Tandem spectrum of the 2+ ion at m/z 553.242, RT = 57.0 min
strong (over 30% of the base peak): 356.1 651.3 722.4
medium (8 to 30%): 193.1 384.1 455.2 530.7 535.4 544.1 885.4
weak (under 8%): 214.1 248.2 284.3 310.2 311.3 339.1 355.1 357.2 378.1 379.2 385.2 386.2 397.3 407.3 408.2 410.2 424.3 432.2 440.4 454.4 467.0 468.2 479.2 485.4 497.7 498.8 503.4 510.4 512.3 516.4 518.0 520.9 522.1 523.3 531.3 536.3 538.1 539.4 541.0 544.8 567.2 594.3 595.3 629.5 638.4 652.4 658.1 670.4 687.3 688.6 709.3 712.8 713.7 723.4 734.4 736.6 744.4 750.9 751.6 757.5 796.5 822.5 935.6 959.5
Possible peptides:
1) (cam)-YYAGWC(cam)TK | 85%
Monoisotopic mass: 1104.4699 Da; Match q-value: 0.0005; Organism: Bacillus subtilis; Residues whose order the peaks leave open: C6-K8
Fragment annotation: y3 = 408.2, y4 = 594.3, y5 = 651.3, y6 = 722.4, y7 = 885.4, b2 = 384.1, b3 = 455.2, b4 = 512.3, a1 = 193.1, a2 = 356.1, precursor-18^2 = 544.1, b2 M+1 = 385.2, y4 M+1 = 595.3, y5 M+1 = 652.4, y6 M+1 = 723.4

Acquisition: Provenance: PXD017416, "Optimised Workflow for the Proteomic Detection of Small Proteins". Material from Bacillus subtilis subsp. subtilis str. 168 was analysed. Conditions of this sample: strain: 168 trp+; material: cells; extract: trypsin digest; method: LTQ Orbitrap Elite, CID. The peptides result from digestion with trypsin. The fragments were produced by CID. Fragments were measured at unit resolution, so match them within 0.5 m/z.